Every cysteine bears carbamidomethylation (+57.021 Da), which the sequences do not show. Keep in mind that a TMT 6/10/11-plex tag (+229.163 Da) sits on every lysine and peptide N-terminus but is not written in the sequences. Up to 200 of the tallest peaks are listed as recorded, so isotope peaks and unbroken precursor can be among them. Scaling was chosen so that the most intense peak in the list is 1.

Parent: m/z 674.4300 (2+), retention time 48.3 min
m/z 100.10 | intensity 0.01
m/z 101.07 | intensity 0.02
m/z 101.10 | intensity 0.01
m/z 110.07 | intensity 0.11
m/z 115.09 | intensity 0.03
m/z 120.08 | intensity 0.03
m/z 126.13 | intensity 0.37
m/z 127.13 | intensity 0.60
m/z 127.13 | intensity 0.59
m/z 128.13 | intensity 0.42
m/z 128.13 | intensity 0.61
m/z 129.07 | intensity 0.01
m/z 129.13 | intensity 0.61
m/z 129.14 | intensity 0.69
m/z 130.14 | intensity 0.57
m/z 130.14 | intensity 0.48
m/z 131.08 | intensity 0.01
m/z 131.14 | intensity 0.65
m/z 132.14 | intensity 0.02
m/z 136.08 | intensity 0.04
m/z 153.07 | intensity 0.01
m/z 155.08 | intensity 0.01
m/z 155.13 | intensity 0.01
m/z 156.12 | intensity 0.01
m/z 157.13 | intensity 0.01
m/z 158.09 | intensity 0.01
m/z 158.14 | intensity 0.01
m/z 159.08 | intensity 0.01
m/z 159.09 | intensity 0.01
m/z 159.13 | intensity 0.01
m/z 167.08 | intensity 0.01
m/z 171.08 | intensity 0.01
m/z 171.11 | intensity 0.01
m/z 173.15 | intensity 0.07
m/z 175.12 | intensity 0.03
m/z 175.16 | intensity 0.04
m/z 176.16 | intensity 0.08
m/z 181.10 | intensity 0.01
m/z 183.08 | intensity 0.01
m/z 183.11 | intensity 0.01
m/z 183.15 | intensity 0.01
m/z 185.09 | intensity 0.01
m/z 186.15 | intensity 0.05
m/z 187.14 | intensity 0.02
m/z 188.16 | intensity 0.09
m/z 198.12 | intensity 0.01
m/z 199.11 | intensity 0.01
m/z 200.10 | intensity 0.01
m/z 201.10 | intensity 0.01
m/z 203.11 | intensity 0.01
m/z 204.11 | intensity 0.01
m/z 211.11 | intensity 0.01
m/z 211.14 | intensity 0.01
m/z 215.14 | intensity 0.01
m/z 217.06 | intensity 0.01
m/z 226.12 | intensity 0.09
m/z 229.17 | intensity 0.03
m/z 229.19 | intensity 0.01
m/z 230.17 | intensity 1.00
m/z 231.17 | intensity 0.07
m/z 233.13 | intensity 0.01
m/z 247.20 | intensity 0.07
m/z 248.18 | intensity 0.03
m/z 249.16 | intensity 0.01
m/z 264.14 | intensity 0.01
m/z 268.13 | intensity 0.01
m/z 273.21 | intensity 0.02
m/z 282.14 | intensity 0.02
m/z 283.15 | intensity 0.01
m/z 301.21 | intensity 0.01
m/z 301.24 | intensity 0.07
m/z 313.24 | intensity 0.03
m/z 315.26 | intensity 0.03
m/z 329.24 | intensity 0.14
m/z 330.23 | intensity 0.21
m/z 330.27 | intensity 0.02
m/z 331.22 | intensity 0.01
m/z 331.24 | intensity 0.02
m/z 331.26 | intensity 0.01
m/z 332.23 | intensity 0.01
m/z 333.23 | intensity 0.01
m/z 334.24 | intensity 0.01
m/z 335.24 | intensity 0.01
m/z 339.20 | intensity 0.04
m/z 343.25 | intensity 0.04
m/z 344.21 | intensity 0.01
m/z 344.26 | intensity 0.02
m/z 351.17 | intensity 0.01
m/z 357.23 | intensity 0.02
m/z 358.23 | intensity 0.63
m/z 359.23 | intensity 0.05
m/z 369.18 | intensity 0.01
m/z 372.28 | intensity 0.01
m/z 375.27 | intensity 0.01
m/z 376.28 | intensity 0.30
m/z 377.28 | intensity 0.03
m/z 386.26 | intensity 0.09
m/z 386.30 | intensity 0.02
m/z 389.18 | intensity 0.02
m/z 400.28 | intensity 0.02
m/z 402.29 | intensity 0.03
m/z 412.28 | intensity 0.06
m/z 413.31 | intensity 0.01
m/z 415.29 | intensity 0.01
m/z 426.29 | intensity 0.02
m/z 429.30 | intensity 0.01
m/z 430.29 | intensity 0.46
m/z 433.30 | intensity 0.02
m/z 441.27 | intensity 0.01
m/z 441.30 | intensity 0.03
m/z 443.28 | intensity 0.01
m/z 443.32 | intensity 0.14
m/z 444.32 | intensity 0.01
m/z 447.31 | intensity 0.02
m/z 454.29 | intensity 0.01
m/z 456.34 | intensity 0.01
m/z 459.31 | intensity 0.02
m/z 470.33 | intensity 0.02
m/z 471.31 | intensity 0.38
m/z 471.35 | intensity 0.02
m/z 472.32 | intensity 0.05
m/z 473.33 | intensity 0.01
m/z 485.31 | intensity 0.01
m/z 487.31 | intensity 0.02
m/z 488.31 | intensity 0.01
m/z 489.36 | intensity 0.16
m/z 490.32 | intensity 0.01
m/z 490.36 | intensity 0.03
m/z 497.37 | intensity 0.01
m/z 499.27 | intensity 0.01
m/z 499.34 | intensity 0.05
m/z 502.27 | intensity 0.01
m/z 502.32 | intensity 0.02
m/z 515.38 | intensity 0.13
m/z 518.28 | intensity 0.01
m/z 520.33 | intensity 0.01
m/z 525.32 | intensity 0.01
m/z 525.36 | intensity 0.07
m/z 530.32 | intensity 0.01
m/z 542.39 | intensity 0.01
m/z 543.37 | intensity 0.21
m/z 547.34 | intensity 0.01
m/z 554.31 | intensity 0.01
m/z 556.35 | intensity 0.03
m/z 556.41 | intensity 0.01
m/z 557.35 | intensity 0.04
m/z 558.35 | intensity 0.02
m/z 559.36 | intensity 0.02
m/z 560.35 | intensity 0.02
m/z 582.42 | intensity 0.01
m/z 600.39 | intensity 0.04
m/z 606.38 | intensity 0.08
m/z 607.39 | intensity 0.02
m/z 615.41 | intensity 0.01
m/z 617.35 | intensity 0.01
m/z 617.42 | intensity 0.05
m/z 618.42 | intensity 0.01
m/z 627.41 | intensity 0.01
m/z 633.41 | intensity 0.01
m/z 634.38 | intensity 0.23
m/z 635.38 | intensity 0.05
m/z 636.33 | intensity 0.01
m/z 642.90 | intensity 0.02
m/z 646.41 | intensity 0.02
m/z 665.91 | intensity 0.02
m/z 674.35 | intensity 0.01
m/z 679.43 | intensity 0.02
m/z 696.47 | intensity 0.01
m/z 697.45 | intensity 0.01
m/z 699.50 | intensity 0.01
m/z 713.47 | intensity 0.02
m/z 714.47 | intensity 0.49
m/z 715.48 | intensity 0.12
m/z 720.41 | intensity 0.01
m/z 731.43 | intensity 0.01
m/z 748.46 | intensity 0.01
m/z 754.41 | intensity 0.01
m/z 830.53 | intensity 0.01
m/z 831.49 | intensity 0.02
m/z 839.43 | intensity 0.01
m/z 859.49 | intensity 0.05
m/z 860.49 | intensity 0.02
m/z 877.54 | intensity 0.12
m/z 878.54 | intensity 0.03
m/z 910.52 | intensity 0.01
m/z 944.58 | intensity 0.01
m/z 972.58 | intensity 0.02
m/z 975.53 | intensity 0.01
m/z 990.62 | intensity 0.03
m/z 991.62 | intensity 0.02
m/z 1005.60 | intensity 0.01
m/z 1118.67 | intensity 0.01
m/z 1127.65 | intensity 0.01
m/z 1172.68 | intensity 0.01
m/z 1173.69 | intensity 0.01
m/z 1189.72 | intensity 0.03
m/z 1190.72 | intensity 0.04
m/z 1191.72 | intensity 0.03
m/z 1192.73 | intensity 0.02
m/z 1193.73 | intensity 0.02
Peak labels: 376.28: y1 +K, 489.36: y2 +L, 617.42: y3 +Q, 714.47: y4 +P, 877.54: y5 +Y, 990.62: y6 +I, 358.23: b1 +Q, 471.31: b2 +I, 634.38: b3 +Y, 731.43: b4 +P, 859.49: b5 +Q, 972.58: b6 +L, 471.35: y2-H2O, 600.39: y3-NH3, 696.47: y4-H2O, 697.45: y4-NH3, 454.29: b2-NH3, 617.35: b3-NH3, 330.23: a1, 443.32: a2, 606.38: a3, 831.49: a5, 944.58: a6, 665.91: p-NH3++, 198.12: PQ-CO internal, 226.12: PQ internal, 339.20: PQL internal, 389.18: YPQ internal, 502.27: IYPQ internal, 101.07: Imm-Q, 136.08: Imm-Y, 230.17: intact tag, 126.13: reporter, 127.13: reporter, 127.13: reporter, 128.13: reporter, 128.13: reporter, 129.13: reporter, 129.14: reporter, 130.14: reporter, 130.14: reporter, 131.14: reporter, 132.14: reporter M+1, 231.17: intact tag M+1, 331.24: a1 M+1, 359.23: b1 M+1, 377.28: y1 M+1, 444.32: a2 M+1, 472.32: b2 M+1, 490.36: y2 M+1, 607.39: a3 M+1, 618.42: y3 M+1, 635.38: b3 M+1, 715.48: y4 M+1, 860.49: b5 M+1, 878.54: y5 M+1, 991.62: y6 M+1
Interpretation: QIYPQLK
Chance of being right: 0.90
Modified residues: only the fixed ones
Monoisotopic mass: 1346.8328 Da
Matched intensity: 75%
Cleavages seen: 6 of 6
Protein: 3-hydroxyisobutyryl-CoA hydrolase, mitochondrial (Hibch, Q8QZS1)
Taxon: Mus musculus
Residues the ladder does not order: none

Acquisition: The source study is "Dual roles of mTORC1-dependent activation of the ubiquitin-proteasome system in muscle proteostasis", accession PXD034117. Source organism: Mus musculus. Conditions of this sample: material: skeletal muscle. The protease here was trypsin. Acquisition instrument: Q Exactive HF.